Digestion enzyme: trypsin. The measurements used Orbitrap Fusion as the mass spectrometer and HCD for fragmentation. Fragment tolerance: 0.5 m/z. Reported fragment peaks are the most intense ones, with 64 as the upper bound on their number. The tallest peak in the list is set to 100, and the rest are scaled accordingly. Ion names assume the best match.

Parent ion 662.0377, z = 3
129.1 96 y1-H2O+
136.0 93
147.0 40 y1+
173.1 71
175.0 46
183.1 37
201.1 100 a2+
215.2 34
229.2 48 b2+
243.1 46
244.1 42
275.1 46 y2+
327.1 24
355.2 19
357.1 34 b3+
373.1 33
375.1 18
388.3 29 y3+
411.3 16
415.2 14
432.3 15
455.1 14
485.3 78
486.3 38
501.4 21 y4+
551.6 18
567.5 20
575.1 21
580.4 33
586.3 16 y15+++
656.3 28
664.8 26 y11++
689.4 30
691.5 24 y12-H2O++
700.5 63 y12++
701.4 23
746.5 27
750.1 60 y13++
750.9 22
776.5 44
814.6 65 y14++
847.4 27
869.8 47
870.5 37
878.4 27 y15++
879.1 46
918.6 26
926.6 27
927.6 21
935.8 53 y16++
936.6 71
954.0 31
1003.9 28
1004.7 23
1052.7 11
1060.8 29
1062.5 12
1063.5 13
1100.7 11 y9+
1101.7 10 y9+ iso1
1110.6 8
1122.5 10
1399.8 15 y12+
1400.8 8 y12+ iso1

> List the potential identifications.
LDQEVAEVDKNIELLKK
Conf.: confident

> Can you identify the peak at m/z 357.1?
For m/z 357.1, the assignment is b3+: the first 3 residues (LDQ), charge 1+.

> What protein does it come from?
Tumor susceptibility gene 101 protein (TSG101, Q99816), residues 277 to 293.